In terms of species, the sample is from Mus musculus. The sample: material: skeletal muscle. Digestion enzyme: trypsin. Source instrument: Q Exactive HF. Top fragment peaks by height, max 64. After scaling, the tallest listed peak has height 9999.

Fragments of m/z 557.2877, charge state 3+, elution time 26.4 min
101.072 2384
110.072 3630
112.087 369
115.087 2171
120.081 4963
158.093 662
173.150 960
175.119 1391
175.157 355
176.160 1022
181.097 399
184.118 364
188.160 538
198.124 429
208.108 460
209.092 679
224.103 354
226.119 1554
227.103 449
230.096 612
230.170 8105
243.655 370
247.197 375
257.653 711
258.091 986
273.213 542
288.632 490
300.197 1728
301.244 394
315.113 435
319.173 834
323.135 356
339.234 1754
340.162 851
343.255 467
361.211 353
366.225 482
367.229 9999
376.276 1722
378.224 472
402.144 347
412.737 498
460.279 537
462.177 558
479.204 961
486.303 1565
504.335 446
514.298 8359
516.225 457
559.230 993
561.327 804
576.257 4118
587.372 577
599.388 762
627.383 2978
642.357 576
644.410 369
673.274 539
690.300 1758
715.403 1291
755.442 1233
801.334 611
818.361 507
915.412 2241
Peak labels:
- 175.119: y1
- 319.173: y3
- 479.204: y4
- 576.257: y5
- 288.632: y5++
- 690.300: y6
- 818.361: y7
- 915.412: y8
- 367.229: b1
- 184.118: b1++
- 514.298: b2
- 257.653: b2++
- 627.383: b3
- 755.442: b4
- 378.224: b4++
- 158.093: y1-NH3
- 462.177: y4-NH3
- 559.230: y5-NH3
- 673.274: y6-NH3
- 801.334: y7-NH3
- 339.234: a1
- 486.303: a2
- 599.388: a3
- 198.124: int QP-CO
- 226.119: int QP
- 230.096: int PC(+57.02)-CO
- 258.091: int PC(+57.02)
- 315.113: int PC(+57.02)G
- 340.162: int PQN
- 402.144: int PC(+57.02)GS
- 101.072: imm. Q
- 110.072: imm. H
- 112.087: imm. R-NH3
- 120.081: imm. F
- 230.170: intact tag
Peptide: (+229.16)-HFIQPQNPC(+57.02)GSR
Match confidence: near certain
PTMs: a TMT 6/10/11-plex tag on the N-terminus and carbamidomethylation on C9 | Calculated monoisotopic mass: 1668.8357 Da | Error: +3.3 ppm | Explained intensity: 78% | Backbone bonds with an ion: 10 of 11 | Organism: Mus musculus | Neutral mass: 1668.841 Da | Residues whose order the peaks leave open: G10-S11